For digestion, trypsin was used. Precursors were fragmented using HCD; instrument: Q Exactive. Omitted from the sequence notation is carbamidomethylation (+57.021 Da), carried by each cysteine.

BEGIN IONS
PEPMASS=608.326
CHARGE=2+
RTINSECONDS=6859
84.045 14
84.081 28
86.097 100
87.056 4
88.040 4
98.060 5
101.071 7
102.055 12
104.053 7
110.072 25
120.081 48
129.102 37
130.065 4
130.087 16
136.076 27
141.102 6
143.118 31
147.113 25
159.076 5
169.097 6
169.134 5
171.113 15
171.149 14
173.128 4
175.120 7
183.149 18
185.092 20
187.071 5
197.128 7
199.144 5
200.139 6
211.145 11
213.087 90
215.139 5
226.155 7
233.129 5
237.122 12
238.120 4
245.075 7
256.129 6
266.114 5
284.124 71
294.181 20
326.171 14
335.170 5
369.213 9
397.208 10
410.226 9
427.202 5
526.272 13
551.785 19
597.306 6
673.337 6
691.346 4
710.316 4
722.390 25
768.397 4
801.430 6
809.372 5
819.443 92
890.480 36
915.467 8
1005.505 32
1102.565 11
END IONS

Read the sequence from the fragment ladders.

Precursor m/z 608.326, charge 2+, neutral mass 1214.637 Da.

y fragments, read from the C-terminus, starting with one water and one proton (19.018):
y1 147.113: +128.095 = K
y2 294.181: +147.068 = F
y ion 722.390: +428.209 = a gap of unknown composition
y ion 819.443: +97.053 = P
y ion 890.480: +71.037 = A
y ion 1005.505: +115.025 = D
y ion 1102.565: +97.060 = P
Last y ion to whole peptide (MH+): 113.08 = L/I

Stepping through the b ions from the N-terminus, beginning from a proton (1.007):
b2 211.145: +210.138 = a gap consistent with L/I + P
b3 326.171: +115.026 = D
b4 397.208: +71.037 = A

So far the sequence reads LPDAP<428.209>FK, with masses in place of the unread parts. L is written for L/I.

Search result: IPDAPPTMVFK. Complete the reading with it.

Gap 428.209 -> PTMV (428.209)
Whole peptide: calculated 1214.637 Da, measured 1214.637.

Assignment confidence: secure, 99%
Identified fragments: 147.11 -> y1, 294.18 -> y2, 722.39 -> y6, 819.44 -> y7, 410.23 -> y7(2+), 890.48 -> y8, 1005.51 -> y9, 1102.57 -> y10, 551.79 -> y10(2+), 211.15 -> b2, 326.17 -> b3, 397.21 -> b4, 129.10 -> y1-H2O, 130.09 -> y1-NH3, 801.43 -> y7-H2O, 183.15 -> a2, 369.21 -> a4, 141.10 -> int(AP-CO), 159.08 -> int(DA-CO), 169.10 -> int(AP), 185.09 -> int(PD-CO), 187.07 -> int(DA), 213.09 -> int(PD), 284.12 -> int(PDA), 427.20 -> int(PPTM), 526.27 -> int(PPTMV), 673.34 -> int(PPTMVF), 84.08 -> immonium K-NH3, 86.10 -> immonium L/I, 88.04 -> immonium D, 104.05 -> immonium M, 120.08 -> immonium F